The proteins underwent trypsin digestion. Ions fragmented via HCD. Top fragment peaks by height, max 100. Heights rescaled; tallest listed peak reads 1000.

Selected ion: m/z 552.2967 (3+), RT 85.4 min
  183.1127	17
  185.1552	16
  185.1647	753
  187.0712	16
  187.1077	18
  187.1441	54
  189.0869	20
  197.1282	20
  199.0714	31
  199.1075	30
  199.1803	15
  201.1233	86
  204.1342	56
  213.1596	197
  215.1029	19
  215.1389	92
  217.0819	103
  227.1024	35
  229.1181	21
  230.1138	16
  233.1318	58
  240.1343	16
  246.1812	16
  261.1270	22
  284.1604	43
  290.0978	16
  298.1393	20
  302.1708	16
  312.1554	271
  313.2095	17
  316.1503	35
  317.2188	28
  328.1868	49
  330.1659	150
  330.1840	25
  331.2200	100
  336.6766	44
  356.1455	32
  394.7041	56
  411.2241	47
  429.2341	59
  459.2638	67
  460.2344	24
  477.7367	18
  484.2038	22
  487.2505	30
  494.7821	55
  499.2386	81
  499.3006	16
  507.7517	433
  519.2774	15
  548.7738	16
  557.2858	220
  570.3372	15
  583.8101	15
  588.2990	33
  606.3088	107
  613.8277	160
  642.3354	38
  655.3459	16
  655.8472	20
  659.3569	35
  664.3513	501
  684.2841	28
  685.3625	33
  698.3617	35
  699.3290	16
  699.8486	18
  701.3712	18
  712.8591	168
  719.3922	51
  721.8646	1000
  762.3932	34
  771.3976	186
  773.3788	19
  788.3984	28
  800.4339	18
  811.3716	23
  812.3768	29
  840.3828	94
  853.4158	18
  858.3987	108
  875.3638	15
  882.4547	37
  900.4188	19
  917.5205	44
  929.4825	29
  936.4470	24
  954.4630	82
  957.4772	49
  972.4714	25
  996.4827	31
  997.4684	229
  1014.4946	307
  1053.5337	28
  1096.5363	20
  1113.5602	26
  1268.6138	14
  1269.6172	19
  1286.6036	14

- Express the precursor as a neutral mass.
  The value is 1653.868 Da, the product of (m/z − 1.00728) and 3.

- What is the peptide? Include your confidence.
  LVDTLVPEEQAERR (very high)

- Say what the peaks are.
  a_2 (185.16); int. VD-CO (187.11); int. TL-CO (187.14); int. DT-CO (189.09); int. VP (197.13); int. DT-H2O (199.07); int. PE-CO (199.11); b_2 (213.16); int. VD (215.10); int. TL (215.14); int. DT (217.08); int. PE (227.10); int. VDT-H2O (298.14); int. DTL-H2O (312.16); y_2-H2O (313.21); int. VDT (316.15); b_3 (328.19); int. DTL (330.17); y_5²⁺ (330.18); y_2 (331.22); int. PEE (356.15); y_6²⁺ (394.70); b_4-H2O (411.22); b_4 (429.23); int. PEEQ (484.20); y_8-NH3²⁺ (499.24); y_8²⁺ (507.75); y_9-NH3²⁺ (548.77); y_9²⁺ (557.29); y_10²⁺ (613.83); y_5-NH3 (642.34); y_11-H2O²⁺ (655.35); y_11-H2O²⁺ isotope (655.85); y_5 (659.36); y_11²⁺ (664.35); int. PEEQAE (684.28); y_12-H2O²⁺ (712.86); y_12²⁺ (721.86); y_13-H2O²⁺ (762.39); y_13²⁺ (771.40); y_6 (788.40); y_7-NH3 (900.42); y_8-H2O (996.48); y_8-NH3 (997.47); y_8 (1014.49); y_9-NH3 (1096.54); y_9 (1113.56)

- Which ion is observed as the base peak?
  The signal at m/z 721.8646 is annotated y_12²⁺: the last 12 residues (DTLVPEEQAERR), charge 2+.

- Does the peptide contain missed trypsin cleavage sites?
  1 missed: after R13.